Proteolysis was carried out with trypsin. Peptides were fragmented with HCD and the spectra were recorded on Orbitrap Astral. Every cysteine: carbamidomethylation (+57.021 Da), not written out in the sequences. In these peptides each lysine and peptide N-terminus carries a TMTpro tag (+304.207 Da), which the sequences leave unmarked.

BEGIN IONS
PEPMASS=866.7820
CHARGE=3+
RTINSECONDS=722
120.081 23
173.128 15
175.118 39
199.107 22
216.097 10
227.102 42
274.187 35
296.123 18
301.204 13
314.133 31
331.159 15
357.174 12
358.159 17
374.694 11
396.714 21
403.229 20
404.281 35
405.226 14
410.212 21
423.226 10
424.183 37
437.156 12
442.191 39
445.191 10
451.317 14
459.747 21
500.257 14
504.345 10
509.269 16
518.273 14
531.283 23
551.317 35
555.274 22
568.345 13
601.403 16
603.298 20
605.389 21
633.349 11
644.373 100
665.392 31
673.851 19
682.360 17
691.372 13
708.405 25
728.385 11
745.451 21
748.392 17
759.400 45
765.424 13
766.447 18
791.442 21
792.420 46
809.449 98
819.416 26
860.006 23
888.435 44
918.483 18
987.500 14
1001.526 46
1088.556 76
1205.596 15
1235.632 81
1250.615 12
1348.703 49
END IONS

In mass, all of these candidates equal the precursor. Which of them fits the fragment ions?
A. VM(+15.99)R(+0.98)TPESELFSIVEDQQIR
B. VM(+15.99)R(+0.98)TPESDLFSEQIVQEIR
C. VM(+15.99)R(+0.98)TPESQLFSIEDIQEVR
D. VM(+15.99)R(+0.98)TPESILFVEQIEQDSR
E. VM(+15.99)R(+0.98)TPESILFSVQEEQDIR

Which one? C, VM(+15.99)R(+0.98)TPESQLFSIEDIQEVR.

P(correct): 0.90
Ions assigned: imm(F) at 120.081, y1 at 175.118, internal TP at 199.107, internal SQ at 216.097, internal PE at 227.102, y2 at 274.187, internal PES-H2O at 296.123, internal PES at 314.133, internal DIQ at 357.174, internal IED at 358.159, b4-NH3 2+ at 396.714, y3 at 403.229, b1 at 404.281, b4 2+ at 405.226, internal PESQ at 442.191, internal SIED at 445.191, b6-H2O 2+ at 509.269, b6 2+ at 518.273, y4 at 531.283, b2 at 551.317, internal PESQL at 555.274, y5 at 644.373, b9-NH3 2+ at 673.851, b9 2+ at 682.360, b3-NH3 at 691.372, b3 at 708.405, b4-CH4SO at 745.451, y6 at 759.400, b4-H2O at 791.442, b4-NH3 at 792.420, b4 at 809.449, y7 at 888.435, y8 at 1001.526, y9 at 1088.556, y10 at 1235.632, b8 at 1250.615, y11 at 1348.703